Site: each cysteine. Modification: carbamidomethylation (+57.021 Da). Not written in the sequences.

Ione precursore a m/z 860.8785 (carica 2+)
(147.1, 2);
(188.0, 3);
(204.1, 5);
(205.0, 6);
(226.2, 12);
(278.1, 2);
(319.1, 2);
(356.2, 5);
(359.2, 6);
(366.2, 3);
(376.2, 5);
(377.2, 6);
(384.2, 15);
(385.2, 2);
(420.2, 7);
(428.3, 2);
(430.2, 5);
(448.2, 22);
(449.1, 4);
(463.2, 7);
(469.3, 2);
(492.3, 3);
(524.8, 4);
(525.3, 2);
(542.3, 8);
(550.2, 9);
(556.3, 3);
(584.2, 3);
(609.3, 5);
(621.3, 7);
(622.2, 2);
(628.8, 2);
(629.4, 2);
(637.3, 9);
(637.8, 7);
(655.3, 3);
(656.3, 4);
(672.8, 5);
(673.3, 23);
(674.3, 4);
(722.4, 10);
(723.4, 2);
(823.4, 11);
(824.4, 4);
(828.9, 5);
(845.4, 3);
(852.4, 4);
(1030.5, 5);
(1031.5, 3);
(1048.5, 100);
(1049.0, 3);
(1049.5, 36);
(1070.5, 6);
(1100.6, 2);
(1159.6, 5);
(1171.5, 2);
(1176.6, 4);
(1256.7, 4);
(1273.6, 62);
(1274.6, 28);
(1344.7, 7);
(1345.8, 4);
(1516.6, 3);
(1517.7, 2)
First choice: GM(ox)GDAPQPQTTASSGDGK [very high]
Elemental formula: C67H109N21O30S | Theoretical neutral mass: 1719.7370 Da | Intensity explained: 72% | Bond coverage: 14 of 17 | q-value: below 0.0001 | Protein's organism: Nitrosopumilus maritimus | Precursor neutral mass: 1719.742 Da | Residues whose order the peaks leave open: G1-M2, G3-D4, P8-Q9
Peak labels:
(147.1, 2) y1;
(188.0, 3) unassigned;
(204.1, 5) y2;
(205.0, 6) b2;
(226.2, 12) unassigned;
(278.1, 2) unassigned;
(319.1, 2) y3;
(356.2, 5) unassigned;
(359.2, 6) unassigned;
(366.2, 3) unassigned;
(376.2, 5) y4;
(377.2, 6) b4;
(384.2, 15) unassigned;
(385.2, 2) unassigned;
(420.2, 7) a5;
(428.3, 2) unassigned;
(430.2, 5) b5-18;
(448.2, 22) b5;
(449.1, 4) b5 M+1;
(463.2, 7) y5;
(469.3, 2) unassigned;
(492.3, 3) unassigned;
(524.8, 4) y11(2+);
(525.3, 2) unassigned;
(542.3, 8) unassigned;
(550.2, 9) y6;
(556.3, 3) unassigned;
(584.2, 3) unassigned;
(609.3, 5) unassigned;
(621.3, 7) y7;
(622.2, 2) y7 M+1;
(628.8, 2) unassigned;
(629.4, 2) unassigned;
(637.3, 9) y13(2+);
(637.8, 7) unassigned;
(655.3, 3) b7-18;
(656.3, 4) b7-17;
(672.8, 5) y14(2+);
(673.3, 23) b7;
(674.3, 4) b7 M+1;
(722.4, 10) y8;
(723.4, 2) y8 M+1;
(823.4, 11) y9;
(824.4, 4) y9 M+1;
(828.9, 5) unassigned;
(845.4, 3) unassigned;
(852.4, 4) unassigned;
(1030.5, 5) y11-18;
(1031.5, 3) unassigned;
(1048.5, 100) y11;
(1049.0, 3) unassigned;
(1049.5, 36) unassigned;
(1070.5, 6) unassigned;
(1100.6, 2) b11;
(1159.6, 5) y12-17;
(1171.5, 2) b12;
(1176.6, 4) y12;
(1256.7, 4) unassigned;
(1273.6, 62) y13;
(1274.6, 28) y13 M+1;
(1344.7, 7) y14;
(1345.8, 4) y14 M+1;
(1516.6, 3) y16;
(1517.7, 2) unassigned

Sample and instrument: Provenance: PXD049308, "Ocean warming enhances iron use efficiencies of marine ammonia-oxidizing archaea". Sample source (organism): Nitrosopumilus maritimus SCM1. Experimental condition: strain: SCM1; material: whole cells; medium: trace metal clean medium with 1 mM ammonia. The digesting enzyme was trypsin. Spectrometer: Orbitrap Fusion. Fragment m/z values are accurate only to about 0.5.